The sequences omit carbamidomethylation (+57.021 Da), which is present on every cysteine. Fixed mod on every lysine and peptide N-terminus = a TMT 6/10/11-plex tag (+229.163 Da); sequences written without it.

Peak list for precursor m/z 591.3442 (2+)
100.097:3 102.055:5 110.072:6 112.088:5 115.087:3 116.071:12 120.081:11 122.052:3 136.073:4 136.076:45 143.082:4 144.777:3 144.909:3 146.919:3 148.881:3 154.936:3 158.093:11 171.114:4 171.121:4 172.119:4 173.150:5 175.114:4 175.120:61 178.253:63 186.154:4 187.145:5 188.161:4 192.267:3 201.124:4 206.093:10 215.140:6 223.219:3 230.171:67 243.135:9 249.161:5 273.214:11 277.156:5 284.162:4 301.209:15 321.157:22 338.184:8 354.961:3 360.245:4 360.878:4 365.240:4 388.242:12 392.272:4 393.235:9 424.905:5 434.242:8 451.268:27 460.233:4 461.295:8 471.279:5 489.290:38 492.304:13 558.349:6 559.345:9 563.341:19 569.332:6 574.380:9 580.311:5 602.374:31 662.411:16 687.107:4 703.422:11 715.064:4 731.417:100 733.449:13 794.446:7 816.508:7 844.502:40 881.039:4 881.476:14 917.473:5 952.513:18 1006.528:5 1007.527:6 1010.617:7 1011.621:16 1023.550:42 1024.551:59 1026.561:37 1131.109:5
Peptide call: ASTLELYR
Certainty: 0.99
Formula: C50[13C]4H89N12[15N]O16
Calculated monoisotopic mass: 1180.6655 Da
Precursor error: +7.1 ppm
Intensity explained: 55%
Protein match: Binding-protein-dependent transport systems inner membrane component (Dhaf_2658, B8FW72)
Measured neutral mass: 1180.674 Da
Order taken from the database: none
Identified fragments: 175.120 is y1 +R | 338.184 is y2 +Y | 451.268 is y3 +L | 580.311 is y4 +E | 794.446 is y6 +TL | 881.476 is y7 +S | 301.209 is b1 +A | 388.242 is b2 +S | 489.290 is b3 +T | 602.374 is b4 +L | 731.417 is b5 +E | 844.502 is b6 +L | 158.093 is y1-NH3 | 321.157 is y2-NH3 | 434.242 is y3-NH3 | 471.279 is b3-H2O | 273.214 is a1 | 360.245 is a2 | 461.295 is a3 | 574.380 is a4 | 703.422 is a5 | 816.508 is a6 | 187.145 is internal-TL-CO | 215.140 is internal-TL | 243.135 is internal-LE | 249.161 is internal-LY-CO | 277.156 is internal-LY | 102.055 is imm. E | 112.088 is imm. R-NH3 | 136.076 is imm. Y | 230.171 is cleaved tag

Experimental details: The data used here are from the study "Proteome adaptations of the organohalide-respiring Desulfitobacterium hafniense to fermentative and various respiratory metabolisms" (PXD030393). The sample under study is from Desulfitobacterium hafniense DCB-2. Recorded for this sample: strain: DCB-2; material: cells; extract: OFF-Gel peptide fraction; fraction: 08. Proteins were proteolysed with trypsin. The spectra come from Orbitrap Fusion Lumos, and fragmentation was by HCD.